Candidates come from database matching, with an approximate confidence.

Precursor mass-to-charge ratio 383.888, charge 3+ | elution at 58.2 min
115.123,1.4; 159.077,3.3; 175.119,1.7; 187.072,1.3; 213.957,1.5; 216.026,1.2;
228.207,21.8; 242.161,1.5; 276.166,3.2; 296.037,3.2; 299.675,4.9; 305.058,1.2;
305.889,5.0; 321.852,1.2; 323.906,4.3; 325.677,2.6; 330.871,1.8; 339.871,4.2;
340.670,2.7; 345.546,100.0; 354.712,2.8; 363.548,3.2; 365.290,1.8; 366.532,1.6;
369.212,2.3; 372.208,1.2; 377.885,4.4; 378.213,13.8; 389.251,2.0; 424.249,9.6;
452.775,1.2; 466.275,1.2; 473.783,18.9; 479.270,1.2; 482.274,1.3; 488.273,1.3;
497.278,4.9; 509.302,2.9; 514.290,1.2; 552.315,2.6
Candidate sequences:
#1 DAVRRYLTR: 0.99
Molecular formula: C49H84N18O14; Matched intensity: 70%; Backbone bonds with an ion: 7 of 8; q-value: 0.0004; Protein: General transcription factor IIF subunit 1 (GTF2F1, P35269); Precursor neutral mass: 1148.642 Da; Residues whose order the peaks leave open: V3-R4
Peak assignments:
m/z 175.119: y1
m/z 276.166: y2
m/z 389.251: y3
m/z 552.315: y4
m/z 354.712: y5^2
m/z 345.546: y8^3
m/z 187.072: b2
m/z 299.675: b5^2
m/z 488.273: b8^2
m/z 424.249: y6-NH3^2
m/z 473.783: y7-NH3^2
m/z 509.302: y8-NH3^2
m/z 479.270: b8-H2O^2
m/z 159.077: a2
m/z 377.885: parent-H2O^3
m/z 378.213: parent-NH3^3

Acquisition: The sample was obtained from Homo sapiens. Sample conditions: material: peripheral blood mononuclear cells; clinical group: acute myeloid leukemia; extract: HLA-bound peptides (immunoprecipitation). Data were acquired on peptides that had not been treated with a protease. Dissociation method: CID.